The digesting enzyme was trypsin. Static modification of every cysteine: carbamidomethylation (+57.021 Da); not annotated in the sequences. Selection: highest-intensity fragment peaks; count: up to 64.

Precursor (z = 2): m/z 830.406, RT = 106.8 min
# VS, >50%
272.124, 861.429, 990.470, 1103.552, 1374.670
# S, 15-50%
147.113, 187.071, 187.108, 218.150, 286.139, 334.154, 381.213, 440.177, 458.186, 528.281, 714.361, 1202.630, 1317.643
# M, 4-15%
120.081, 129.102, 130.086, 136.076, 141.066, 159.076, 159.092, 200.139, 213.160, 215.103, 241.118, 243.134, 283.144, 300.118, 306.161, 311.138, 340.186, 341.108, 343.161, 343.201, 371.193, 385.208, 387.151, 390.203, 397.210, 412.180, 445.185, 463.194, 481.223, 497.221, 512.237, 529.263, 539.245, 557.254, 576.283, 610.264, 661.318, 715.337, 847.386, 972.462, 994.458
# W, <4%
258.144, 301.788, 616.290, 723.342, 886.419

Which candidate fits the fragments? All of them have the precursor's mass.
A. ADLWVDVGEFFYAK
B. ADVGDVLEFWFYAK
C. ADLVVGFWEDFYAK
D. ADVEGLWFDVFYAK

B (ADVGDVLEFWFYAK).

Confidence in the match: 99%
Peaks accounted for:
* 120.081 = imm F
* 129.102 = y1-H2O
* 130.086 = y1-NH3
* 136.076 = imm Y
* 147.113 = y1
* 159.076 = a2
* 159.092 = imm W
* 187.071 = b2
* 187.108 = internal DV-CO
* 200.139 = y2-H2O
* 213.160 = internal VL
* 215.103 = internal DV
* 218.150 = y2
* 243.134 = internal LE
* 258.144 = a3
* 272.124 = internal DVG
* 283.144 = internal FY-CO
* 286.139 = b3
* 306.161 = internal FW-CO
* 311.138 = internal FY
* 334.154 = internal FW
* 343.161 = b4
* 371.193 = internal VGDV
* 381.213 = y3
* 385.208 = internal GDVL
* 387.151 = internal DVGD
* 390.203 = internal LEF
* 440.177 = b5-H2O
* 445.185 = internal EFW-H2O
* 458.186 = b5
* 463.194 = internal EFW
* 481.223 = internal FWF
* 497.221 = internal WFY
* 528.281 = y4
* 529.263 = a6
* 539.245 = b6-H2O
* 557.254 = b6
* 576.283 = internal LEFW
* 610.264 = internal EFWF
* 714.361 = y5
* 861.429 = y6
* 972.462 = y7-H2O
* 990.470 = y7
* 1103.552 = y8
* 1202.630 = y9
* 1317.643 = y10
* 1374.670 = y11